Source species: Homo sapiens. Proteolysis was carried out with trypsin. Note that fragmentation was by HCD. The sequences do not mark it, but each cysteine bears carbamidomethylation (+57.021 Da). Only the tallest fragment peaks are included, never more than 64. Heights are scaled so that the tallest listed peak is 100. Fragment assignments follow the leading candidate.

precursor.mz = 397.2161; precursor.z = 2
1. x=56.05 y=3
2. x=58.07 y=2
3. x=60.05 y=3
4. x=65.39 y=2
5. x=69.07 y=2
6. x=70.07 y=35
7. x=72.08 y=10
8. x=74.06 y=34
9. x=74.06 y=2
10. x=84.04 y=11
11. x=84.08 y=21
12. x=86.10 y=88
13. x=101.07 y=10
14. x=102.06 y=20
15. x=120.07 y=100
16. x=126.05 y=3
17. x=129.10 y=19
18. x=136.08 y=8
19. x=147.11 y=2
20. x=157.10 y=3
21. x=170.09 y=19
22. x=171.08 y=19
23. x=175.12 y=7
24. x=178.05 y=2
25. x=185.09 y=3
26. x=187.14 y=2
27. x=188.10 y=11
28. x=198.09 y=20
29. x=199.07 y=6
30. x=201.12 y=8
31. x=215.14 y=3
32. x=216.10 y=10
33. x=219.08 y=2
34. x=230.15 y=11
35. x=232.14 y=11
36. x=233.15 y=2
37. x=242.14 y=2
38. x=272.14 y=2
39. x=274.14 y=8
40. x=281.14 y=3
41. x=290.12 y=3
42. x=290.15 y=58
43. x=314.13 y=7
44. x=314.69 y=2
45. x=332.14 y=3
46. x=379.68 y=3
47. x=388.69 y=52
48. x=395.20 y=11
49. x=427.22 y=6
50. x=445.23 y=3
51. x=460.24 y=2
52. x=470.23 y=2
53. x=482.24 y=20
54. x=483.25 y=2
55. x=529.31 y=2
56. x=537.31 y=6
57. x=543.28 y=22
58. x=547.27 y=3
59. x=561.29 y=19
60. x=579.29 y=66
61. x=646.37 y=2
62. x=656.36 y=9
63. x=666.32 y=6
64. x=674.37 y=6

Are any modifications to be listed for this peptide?
No, none to report.

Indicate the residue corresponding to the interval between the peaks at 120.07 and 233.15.
The gap equals 113.08 and corresponds to leucine or isoleucine (L/I), which has a residue mass of 113.08.

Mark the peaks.
120.07,y1 +T
233.15,y2 +I
230.15,b2 +TK
460.24,b4 +TE
561.29,b5 +T
281.14,b5²⁺
674.37,b6 +I
102.06,y1-H2O
215.14,y2-H2O
445.23,y4-H2O
543.28,b5-H2O
272.14,b5-H2O²⁺
656.36,b6-H2O
74.06,a1
646.37,a6
314.13,internal-TET-H2O
332.14,internal-TET
84.04,imm E-H2O
84.08,imm K-NH3
86.10,imm L/I

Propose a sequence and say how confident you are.
TKTETIT
How sure: 90%
Alternatives: none found